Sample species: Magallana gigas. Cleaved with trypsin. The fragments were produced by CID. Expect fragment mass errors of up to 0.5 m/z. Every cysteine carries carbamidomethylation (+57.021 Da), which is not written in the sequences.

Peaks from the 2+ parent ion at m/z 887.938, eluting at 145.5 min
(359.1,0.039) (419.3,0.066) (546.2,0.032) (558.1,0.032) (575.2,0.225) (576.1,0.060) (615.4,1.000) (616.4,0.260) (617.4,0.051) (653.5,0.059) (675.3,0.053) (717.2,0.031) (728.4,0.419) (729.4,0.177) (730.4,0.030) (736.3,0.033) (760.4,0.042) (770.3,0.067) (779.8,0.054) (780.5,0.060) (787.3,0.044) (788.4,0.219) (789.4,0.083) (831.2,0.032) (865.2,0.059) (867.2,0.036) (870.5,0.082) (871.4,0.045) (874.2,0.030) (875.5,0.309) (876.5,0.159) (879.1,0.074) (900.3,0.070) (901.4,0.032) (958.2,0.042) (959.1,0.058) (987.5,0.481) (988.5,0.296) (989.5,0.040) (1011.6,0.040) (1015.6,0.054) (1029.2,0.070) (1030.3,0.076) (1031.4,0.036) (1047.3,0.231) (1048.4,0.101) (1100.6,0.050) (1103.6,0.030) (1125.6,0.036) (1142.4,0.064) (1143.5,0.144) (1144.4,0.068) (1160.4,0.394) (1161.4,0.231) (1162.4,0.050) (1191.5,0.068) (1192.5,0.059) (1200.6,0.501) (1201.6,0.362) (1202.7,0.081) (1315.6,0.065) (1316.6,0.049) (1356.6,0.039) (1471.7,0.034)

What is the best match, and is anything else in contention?
SEENDPDLFLPVMLR, probability 99%

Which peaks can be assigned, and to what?
419.3: y3, 615.4: y5, 728.4: y6, 875.5: y7, 988.5: y8, 1103.6: y9, 1200.6: y10, 1315.6: y11, 779.8: y13++, 575.2: b5, 787.3: b7, 900.3: b8, 1047.3: b9, 1160.4: b10, 1356.6: b12, 558.1: b5-NH3, 770.3: b7-NH3, 1030.3: b9-NH3, 1142.4: b10-H2O, 1143.5: b10-NH3, 576.1: b5 isotope, 616.4: y5 isotope, 729.4: y6 isotope, 876.5: y7 isotope, 901.4: b8 isotope, 989.5: y8 isotope, 1031.4: b9-NH3 isotope, 1048.4: b9 isotope, 1144.4: b10-NH3 isotope, 1161.4: b10 isotope, 1201.6: y10 isotope, 1316.6: y11 isotope

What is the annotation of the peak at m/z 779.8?
m/z 779.8 = y13++; the last 13 residues (ENDPDLFLPVMLR), charge 2+.

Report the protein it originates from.
Uncharacterized protein (CGI_10003224, K1QJH7), residues 578 to 592 (shared; other genes: 9).